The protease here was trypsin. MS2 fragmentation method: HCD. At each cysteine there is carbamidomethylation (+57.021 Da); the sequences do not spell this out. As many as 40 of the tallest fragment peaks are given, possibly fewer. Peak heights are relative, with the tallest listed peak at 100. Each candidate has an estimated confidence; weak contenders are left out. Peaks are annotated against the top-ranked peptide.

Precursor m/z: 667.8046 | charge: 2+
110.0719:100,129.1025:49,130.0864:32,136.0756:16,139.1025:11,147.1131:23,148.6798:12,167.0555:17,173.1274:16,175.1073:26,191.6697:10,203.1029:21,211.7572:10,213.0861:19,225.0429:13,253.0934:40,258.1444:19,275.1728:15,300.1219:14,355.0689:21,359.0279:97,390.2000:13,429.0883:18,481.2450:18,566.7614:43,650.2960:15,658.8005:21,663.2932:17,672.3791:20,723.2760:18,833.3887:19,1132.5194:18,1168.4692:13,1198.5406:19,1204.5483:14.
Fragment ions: [(147.1131, "y_1 +K"), (275.1728, "y_2 +Q"), (390.2000, "y_3 +D"), (663.2932, "y_6 +GTD"), (1132.5194, "y_11"), (566.7614, "y_11²⁺"), (203.1029, "b_2 +TT"), (129.1025, "y_1-H2O"), (130.0864, "y_1-NH3"), (258.1444, "y_2-NH3"), (175.1073, "a_2"), (658.8005, "parent-H2O²⁺"), (300.1219, "int. PDS")]
Best candidate: TTPDSGLGTDDQK, fairly high, 90%
PTMs: none
Molecular formula: C53H87N15O25
Calculated mass: 1333.5998 Da
Share of listed intensity explained: 37%
Bonds covered: 5 of 12
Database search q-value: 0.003
Precursor neutral mass: 1333.595 Da
Residues the ladder does not order: P3-L7, G8-D10